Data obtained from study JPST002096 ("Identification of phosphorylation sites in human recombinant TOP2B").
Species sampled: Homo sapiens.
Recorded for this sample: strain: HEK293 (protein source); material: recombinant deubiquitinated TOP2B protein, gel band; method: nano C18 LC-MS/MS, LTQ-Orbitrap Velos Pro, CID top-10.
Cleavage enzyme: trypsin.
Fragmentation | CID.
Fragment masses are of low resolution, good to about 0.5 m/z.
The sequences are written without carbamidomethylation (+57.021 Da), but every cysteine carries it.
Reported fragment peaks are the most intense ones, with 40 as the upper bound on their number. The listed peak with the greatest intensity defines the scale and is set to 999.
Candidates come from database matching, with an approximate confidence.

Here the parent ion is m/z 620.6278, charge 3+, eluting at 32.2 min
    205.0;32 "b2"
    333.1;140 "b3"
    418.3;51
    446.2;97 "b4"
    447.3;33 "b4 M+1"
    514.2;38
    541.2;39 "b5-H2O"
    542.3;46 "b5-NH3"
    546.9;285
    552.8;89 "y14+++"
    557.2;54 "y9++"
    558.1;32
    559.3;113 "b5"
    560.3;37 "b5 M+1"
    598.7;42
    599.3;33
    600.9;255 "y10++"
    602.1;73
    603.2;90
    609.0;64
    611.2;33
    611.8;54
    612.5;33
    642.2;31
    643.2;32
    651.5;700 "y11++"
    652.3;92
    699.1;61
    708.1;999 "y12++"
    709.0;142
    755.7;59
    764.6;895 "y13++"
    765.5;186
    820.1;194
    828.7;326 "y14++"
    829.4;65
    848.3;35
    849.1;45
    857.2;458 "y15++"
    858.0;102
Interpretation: FGQLLTSSNYDDDEKK (confidence 99%)
Mods: none
Formula: C80H122N20O31
Explained intensity: 70%
Cleavages seen: 7 of 15
Precursor neutral mass: 1858.862 Da
Cleavage: one end was not made by the enzyme
Order not shown by the fragments: S8-K16